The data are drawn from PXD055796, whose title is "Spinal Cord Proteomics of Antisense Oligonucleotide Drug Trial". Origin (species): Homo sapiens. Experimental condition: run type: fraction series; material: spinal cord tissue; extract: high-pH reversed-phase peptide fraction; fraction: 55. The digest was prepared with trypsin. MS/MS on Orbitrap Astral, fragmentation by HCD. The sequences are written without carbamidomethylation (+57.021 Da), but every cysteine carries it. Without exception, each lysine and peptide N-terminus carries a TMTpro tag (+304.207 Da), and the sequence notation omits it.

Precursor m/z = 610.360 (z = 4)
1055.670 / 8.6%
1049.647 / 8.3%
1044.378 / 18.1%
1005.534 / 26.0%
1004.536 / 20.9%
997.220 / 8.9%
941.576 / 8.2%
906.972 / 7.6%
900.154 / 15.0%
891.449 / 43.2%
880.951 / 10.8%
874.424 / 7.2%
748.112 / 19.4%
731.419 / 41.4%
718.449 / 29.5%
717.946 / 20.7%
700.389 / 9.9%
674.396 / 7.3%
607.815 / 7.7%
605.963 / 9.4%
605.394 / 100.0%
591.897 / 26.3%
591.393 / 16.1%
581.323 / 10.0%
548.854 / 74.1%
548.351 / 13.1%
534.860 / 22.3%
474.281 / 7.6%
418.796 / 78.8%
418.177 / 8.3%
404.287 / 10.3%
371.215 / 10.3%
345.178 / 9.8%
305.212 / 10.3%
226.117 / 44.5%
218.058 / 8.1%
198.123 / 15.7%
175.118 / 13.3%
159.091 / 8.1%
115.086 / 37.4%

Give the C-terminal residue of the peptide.
Arginine (R).

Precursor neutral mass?
Taking the proton mass 1.00728 off the m/z and then multiplying by 4 gives 2437.411 Da.

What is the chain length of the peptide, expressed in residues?
Length: 15 residues.

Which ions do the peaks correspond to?
y1 +R 175.118, y3 +LW 474.281, y5 +TV 674.396, y6 +G 731.419, y7 +C 891.449, y8 +I 1004.536, b1 +V 404.287, b2²⁺ +K 418.796, b4²⁺ +PY 548.854, b5²⁺ +L 605.394, b7²⁺ +PQ 717.946, y7-NH3 874.424, int(PQ-CO) 198.123, int(CG) 218.058, int(PQ) 226.117, int(CGTV) 418.177, immonium W 159.091, whole tag 305.212, b7²⁺+i 718.449, y8+i 1005.534

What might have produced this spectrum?
VKPYLPQICGTVLWR - secure